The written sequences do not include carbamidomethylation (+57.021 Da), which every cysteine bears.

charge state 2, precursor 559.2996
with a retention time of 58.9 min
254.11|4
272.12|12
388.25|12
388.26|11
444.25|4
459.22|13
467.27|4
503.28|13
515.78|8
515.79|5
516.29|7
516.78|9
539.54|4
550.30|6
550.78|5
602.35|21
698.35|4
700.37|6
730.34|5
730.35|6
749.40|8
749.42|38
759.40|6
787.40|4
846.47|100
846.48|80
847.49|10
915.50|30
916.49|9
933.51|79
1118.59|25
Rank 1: SPSPFVDLGAK (possible, 50%); or SPSPFVDIGAK (possible, 50%)
The sequence fits with Ile and with Leu.
Precursor neutral mass: 1116.585 Da
Ion assignments (first sequence):
m/z 388.25: y4+
m/z 503.28: y5+
m/z 602.35: y6+
m/z 749.42: y7+
m/z 846.47: y8+
m/z 933.51: y9+
m/z 515.78: y10++
m/z 272.12: b3+
m/z 730.34: b7+
m/z 915.50: y9-H2O+
m/z 254.11: b3-H2O+
m/z 550.30: precursor-H2O++
m/z 550.78: precursor-NH3++
m/z 459.22: int PFVD

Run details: enzyme=trypsin. Source instrument: timsTOF HT.